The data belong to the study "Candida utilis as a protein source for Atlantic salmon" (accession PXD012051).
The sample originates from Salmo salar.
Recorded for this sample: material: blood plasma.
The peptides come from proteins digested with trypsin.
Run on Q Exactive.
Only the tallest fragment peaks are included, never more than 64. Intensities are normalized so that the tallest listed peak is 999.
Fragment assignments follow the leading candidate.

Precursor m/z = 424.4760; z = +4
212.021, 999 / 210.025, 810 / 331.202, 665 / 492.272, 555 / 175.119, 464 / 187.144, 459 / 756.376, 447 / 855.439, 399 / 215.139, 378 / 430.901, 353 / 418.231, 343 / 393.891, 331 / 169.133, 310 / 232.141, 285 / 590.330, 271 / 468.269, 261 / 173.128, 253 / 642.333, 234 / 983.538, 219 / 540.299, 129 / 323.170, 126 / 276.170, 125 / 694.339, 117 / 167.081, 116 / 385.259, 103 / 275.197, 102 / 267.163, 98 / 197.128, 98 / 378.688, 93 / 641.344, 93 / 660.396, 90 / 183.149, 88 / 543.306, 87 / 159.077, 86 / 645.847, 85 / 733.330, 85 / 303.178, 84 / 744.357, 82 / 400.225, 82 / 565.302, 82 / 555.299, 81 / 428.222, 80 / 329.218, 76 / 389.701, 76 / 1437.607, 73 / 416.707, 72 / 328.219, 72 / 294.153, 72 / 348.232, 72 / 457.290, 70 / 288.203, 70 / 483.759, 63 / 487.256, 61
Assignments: 175.119 = y_1 +R | 232.141 = y_2 +G | 468.269 = y_4 +HV | 555.299 = y_5 +S | 642.333 = y_6 +S | 756.376 = y_7 +N | 378.688 = y_7(2+) | 855.439 = y_8 +V | 428.222 = y_8(2+) | 983.538 = y_9 +K | 492.272 = y_9(2+) | 590.330 = y_11(2+) +PV | 393.891 = y_11(3+) | 483.759 = y_9-NH3(2+) | 645.847 = y_12-H2O(2+) | 694.339 = b_7-H2O | 294.153 = int. HVG
Best match: DGTLEPVKVNSSHVGR, 0.99
Share of listed intensity explained: 37%; Bond coverage: 9 of 15; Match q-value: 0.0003; Residues the ladder does not order: D1-E5, P6-V7, H13-V14